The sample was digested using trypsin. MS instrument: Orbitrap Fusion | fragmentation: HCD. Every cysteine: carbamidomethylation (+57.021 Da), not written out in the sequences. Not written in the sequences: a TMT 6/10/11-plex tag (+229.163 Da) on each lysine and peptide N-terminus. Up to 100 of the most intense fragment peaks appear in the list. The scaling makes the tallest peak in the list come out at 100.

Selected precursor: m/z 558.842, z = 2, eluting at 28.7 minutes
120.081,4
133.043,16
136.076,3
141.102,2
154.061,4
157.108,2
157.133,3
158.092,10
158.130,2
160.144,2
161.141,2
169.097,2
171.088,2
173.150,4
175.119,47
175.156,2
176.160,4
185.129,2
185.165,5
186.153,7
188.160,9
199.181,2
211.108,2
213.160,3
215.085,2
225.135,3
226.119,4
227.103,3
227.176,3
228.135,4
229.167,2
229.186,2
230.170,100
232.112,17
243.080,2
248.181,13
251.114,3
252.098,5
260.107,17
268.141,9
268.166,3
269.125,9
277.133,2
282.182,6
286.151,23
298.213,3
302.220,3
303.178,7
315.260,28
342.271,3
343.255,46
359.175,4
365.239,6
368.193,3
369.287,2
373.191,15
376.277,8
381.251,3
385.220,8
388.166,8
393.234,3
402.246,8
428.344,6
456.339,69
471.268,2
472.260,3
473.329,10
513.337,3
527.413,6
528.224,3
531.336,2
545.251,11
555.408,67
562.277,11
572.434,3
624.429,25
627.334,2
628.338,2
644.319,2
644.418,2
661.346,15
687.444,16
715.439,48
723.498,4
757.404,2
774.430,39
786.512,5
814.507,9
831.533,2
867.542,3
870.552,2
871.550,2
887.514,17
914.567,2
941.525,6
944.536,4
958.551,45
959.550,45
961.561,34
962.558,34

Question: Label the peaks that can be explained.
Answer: {"y1 +R": 175.119, "y2 +Q": 303.178, "y3 +V": 402.246, "y4 +C": 562.277, "y5 +V": 661.346, "y6 +L": 774.430, "b1 +I": 343.255, "b2 +L": 456.339, "b3 +V": 555.408, "b4 +C": 715.439, "b5 +V": 814.507, "y1-H2O": 157.108, "y1-NH3": 158.092, "y2-NH3": 286.151, "y3-NH3": 385.220, "y4-NH3": 545.251, "y5-NH3": 644.319, "y6-NH3": 757.404, "a1": 315.260, "a2": 428.344, "a3": 527.413, "a4": 687.444, "a5": 786.512, "internal LV-CO": 185.165, "internal LV": 213.160, "internal VQ": 228.135, "internal VC-CO": 232.112, "internal VC": 260.107, "internal VCV": 359.175, "internal LVC": 373.191, "internal CVQ": 388.166, "internal LVCV": 472.260, "Imm-C(cam)": 133.043, "whole tag": 230.170}

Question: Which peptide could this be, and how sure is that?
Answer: ILVCVQR, probability 85%; else LLVCVQR, probability 10%
Leucine and isoleucine cannot be told apart here.